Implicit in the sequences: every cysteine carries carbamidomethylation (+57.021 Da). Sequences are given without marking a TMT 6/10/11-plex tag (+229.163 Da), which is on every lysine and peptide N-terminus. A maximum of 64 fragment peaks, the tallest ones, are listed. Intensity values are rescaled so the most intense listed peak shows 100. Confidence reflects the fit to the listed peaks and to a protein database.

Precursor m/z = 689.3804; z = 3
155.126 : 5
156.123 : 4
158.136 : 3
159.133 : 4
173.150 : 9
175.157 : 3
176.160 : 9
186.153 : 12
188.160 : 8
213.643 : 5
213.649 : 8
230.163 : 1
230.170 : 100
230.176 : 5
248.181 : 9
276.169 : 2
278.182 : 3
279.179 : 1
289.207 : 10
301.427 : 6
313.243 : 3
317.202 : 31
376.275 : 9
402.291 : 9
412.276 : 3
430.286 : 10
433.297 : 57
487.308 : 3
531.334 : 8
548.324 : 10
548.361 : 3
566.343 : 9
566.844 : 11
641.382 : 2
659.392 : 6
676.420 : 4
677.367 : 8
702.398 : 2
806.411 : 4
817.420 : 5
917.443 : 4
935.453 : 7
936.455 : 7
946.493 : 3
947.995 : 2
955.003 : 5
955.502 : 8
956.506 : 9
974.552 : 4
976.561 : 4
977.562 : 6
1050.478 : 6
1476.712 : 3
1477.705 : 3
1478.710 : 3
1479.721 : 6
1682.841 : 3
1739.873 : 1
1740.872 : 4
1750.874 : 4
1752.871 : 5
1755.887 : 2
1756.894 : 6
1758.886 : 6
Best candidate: SITQKDEEEDGK
Probability correct: 0.99
Elemental formula: C79[13C]12H151N18[15N]3O32; Monoisotopic mass: 2065.1148 Da; Error: +2.2 ppm; Backbone bonds with an ion: 11 of 11; Protein match: Solute carrier family 12 member 2 (Slc12a2, P55012); Observed mass: 2065.119 Da; Stretches of unproven order: none
Interpreted peaks: 376.275 (y1+), 433.297 (y2+), 548.324 (y3+), 677.367 (y4+), 806.411 (y5+), 935.453 (y6+), 1050.478 (y7+), 317.202 (b1+), 430.286 (b2+), 531.334 (b3+), 659.392 (b4+), 566.343 (b6++), 817.420 (b10++), 917.443 (y6-H2O+), 412.276 (b2-H2O+), 641.382 (b4-H2O+), 289.207 (a1+), 402.291 (a2+), 702.398 (TQKD internal), 230.170 (cleaved tag), 566.844 (b6++ iso1), 936.455 (y6+ iso1)

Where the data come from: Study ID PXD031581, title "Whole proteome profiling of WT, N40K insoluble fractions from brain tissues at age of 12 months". The biological source of the sample is Mus musculus. The sample: run type: fraction series; material: hippocampus; time: 12 months of age; extract: RIPA-insoluble fraction (8 M urea, 2% SDS); tmt mix: wild type and N40K transgenic; fraction: 34. Protein digestion was performed with trypsin. Fragmentation: HCD; instrument: Q Exactive HF.